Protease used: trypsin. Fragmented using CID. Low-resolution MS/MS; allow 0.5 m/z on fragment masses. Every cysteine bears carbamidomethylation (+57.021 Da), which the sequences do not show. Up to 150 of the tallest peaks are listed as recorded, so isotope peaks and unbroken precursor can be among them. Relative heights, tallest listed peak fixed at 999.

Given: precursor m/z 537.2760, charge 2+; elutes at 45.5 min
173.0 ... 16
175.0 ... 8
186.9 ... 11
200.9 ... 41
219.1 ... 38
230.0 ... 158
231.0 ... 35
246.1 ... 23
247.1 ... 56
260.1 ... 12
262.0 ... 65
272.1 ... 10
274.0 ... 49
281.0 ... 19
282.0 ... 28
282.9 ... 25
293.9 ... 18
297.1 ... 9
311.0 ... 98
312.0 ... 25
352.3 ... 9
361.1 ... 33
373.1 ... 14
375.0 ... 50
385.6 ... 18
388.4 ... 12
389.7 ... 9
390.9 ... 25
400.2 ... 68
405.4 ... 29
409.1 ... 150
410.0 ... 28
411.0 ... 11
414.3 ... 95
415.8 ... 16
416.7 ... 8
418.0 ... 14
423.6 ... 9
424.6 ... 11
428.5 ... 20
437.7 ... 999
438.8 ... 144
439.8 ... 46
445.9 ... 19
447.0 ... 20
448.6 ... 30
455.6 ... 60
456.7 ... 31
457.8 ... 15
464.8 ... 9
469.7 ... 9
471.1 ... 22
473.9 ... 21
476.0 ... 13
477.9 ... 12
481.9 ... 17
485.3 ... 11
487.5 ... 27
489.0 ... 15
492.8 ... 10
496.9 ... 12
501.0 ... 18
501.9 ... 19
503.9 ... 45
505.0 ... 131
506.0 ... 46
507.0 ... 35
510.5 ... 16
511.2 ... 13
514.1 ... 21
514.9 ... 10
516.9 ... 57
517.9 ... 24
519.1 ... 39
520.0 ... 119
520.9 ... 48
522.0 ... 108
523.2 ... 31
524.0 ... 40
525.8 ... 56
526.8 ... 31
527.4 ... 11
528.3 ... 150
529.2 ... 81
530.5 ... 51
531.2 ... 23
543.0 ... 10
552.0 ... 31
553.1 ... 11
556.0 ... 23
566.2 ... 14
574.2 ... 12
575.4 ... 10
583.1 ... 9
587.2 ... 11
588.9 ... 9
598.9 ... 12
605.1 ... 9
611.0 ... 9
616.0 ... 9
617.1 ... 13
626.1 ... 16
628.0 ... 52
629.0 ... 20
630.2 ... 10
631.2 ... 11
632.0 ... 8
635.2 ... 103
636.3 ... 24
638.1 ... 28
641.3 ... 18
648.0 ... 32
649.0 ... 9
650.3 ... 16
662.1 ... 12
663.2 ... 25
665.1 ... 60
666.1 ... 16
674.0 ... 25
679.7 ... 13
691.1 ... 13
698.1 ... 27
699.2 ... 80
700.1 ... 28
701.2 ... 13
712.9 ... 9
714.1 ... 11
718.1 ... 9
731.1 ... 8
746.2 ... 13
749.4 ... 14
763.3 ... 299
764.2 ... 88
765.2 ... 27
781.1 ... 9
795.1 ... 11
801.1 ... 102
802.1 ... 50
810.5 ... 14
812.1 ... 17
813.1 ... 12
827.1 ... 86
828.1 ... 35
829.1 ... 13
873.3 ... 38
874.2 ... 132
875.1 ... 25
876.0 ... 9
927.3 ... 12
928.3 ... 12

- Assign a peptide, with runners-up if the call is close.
  YM(+15.99)QLLFSR
Confidence: 0.95
Runners-up: none close

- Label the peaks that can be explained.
  262.0 y2, 409.1 y3, 522.0 y4, 635.2 y5, 763.3 y6, 311.0 b2, 552.0 b4, 665.1 b5, 505.0 y4-NH3, 528.3 precursor-H2O^2, 410.0 y3 iso1, 506.0 y4-NH3 iso1, 523.2 y4 iso1, 553.1 b4 iso1, 636.3 y5 iso1, 666.1 b5 iso1, 764.2 y6 iso1

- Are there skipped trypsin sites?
  No missed cleavages.

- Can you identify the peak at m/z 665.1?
  Assignment for m/z 665.1: b5, i.e. the first 5 residues (YMQLL), charge 1+.

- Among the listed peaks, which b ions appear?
  b2, b4 and b5.